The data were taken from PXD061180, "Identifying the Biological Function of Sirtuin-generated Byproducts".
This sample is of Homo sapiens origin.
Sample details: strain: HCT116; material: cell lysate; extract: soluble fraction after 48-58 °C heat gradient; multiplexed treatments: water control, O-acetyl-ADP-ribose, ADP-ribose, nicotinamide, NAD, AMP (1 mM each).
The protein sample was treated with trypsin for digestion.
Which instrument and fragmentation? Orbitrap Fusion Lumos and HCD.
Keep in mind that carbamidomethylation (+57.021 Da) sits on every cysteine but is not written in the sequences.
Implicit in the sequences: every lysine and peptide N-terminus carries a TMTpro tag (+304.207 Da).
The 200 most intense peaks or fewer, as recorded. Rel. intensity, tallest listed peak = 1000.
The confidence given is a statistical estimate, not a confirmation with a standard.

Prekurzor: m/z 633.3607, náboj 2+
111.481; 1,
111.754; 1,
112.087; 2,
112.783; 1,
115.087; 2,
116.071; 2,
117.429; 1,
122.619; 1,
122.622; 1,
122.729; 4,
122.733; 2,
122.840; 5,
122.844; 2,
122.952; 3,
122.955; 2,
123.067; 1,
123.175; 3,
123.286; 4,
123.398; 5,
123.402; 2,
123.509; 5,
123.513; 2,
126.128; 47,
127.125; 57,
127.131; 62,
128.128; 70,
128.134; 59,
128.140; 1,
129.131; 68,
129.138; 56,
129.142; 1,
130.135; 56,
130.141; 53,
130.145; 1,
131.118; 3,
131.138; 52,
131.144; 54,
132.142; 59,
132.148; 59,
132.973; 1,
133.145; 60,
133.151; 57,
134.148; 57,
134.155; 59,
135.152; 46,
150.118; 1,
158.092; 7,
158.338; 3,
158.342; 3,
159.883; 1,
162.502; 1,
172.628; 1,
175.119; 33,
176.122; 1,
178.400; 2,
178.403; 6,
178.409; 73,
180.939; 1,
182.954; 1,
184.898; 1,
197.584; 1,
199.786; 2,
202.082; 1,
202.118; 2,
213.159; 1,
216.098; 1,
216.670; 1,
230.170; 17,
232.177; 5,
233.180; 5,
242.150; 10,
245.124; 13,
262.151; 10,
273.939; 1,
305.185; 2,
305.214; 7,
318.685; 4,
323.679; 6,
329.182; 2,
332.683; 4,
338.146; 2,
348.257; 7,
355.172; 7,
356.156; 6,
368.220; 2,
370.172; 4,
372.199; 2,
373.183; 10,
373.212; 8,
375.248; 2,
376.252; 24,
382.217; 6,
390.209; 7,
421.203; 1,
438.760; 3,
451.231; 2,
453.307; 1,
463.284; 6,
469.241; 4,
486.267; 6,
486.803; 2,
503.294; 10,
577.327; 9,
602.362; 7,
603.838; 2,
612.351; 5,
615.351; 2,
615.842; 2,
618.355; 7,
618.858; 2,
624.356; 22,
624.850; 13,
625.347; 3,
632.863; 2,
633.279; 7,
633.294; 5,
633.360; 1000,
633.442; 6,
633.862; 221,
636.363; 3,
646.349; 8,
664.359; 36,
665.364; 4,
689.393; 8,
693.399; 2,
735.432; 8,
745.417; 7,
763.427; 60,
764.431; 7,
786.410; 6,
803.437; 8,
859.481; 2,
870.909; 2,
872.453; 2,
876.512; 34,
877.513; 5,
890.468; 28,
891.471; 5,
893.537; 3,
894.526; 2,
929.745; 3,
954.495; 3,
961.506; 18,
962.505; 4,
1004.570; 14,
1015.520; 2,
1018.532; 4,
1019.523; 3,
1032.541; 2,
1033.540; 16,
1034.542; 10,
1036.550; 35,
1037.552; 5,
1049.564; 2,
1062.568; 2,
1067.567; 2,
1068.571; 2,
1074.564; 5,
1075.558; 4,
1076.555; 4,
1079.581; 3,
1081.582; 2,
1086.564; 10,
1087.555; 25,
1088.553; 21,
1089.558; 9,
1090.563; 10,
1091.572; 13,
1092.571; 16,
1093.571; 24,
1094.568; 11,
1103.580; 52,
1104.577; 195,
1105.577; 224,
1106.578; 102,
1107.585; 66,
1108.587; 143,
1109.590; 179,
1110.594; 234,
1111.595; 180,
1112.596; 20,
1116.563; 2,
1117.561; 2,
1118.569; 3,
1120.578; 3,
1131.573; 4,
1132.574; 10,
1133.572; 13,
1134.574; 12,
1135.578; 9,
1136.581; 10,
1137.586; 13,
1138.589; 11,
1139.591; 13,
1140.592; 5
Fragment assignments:
ion	m/z
y(1)	175.119
y(2)	262.151
y(3)	390.209
y(4)	503.294
y(5)	602.362
y(6)	689.393
y(7)	803.437
y(8)	890.468
b(1)	376.252
b(2)	463.284
b(3)	577.327
b(4)	664.359
b(5)	763.427
b(6)	876.512
b(7)	1004.570
y(1)-NH3	158.092
y(2)-NH3	245.124
y(3)-H2O	372.199
y(3)-NH3	373.183
y(4)-NH3	486.267
y(7)-NH3	786.410
y(8)-H2O	872.453
b(4)-H2O	646.349
b(5)-H2O	745.417
b(6)-NH3	859.481
a(1)	348.257
a(4)	636.363
a(5)	735.432
prec-H2O^2	624.356
prec^2	633.360
internal LQS	329.182
Imm-R-NH3	112.087
tag ion	305.214
tag reporter	126.128
tag reporter	127.125
tag reporter	127.131
tag reporter	128.128
tag reporter	128.134
tag reporter	128.140
tag reporter	129.131
tag reporter	129.138
tag reporter	129.142
tag reporter	130.135
tag reporter	130.141
tag reporter	130.145
tag reporter	131.138
tag reporter	131.144
tag reporter	132.142
tag reporter	132.148
tag reporter	133.145
tag reporter	133.151
tag reporter	134.148
tag reporter	134.155
tag reporter	135.152
y(1)+i	176.122
prec^2+i	633.862
b(4)+i	665.364
b(5)+i	764.431
b(6)+i	877.513
y(8)+i	891.471
Matches: {"ASNSVLQSR": 0.99}
Modifications: only the fixed ones | Molecular formula: C46[13C]7H93N15[15N]2O18 | Theoretical neutral mass: 1264.7060 Da | Precursor error: +0.7 ppm | Bonds covered: 8 of 8 | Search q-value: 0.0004 | Residues the ladder does not order: none